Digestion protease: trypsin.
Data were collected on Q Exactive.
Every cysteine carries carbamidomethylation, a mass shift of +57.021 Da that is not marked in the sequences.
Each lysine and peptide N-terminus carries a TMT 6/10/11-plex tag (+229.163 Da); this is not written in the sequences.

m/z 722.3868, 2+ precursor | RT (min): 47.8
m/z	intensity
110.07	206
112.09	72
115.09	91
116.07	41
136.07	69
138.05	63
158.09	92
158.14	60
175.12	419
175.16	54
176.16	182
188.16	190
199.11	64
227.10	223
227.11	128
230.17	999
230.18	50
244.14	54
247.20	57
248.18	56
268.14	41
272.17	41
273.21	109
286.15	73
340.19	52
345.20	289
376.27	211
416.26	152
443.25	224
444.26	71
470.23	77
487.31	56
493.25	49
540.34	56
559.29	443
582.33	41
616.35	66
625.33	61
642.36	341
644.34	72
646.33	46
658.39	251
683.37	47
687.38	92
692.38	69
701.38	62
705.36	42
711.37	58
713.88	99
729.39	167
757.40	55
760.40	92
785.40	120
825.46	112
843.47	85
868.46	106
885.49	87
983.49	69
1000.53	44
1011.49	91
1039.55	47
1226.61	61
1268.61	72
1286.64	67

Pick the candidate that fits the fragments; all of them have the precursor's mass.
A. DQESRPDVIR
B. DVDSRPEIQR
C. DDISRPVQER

Answer: B, DVDSRPEIQR. Matched b and y ions: 2 for A, 9 for B and 2 for C.

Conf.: high, 90%
Fragment assignments: 112.09 -> R-NH3 immonium, 158.09 -> y_1-NH3, 175.12 -> y_1, 230.17 -> intact tag, 286.15 -> y_2-NH3, 340.19 -> int PEI, 345.20 -> b_1, 416.26 -> y_3, 443.25 -> y_7^2, 444.26 -> b_2, 470.23 -> int SRPE, 559.29 -> b_3, 625.33 -> y_5-NH3, 642.36 -> y_5, 646.33 -> b_4, 713.88 -> p-NH3^2, 785.40 -> b_5-NH3, 868.46 -> y_7-NH3, 885.49 -> y_7, 983.49 -> y_8-NH3, 1011.49 -> b_7-NH3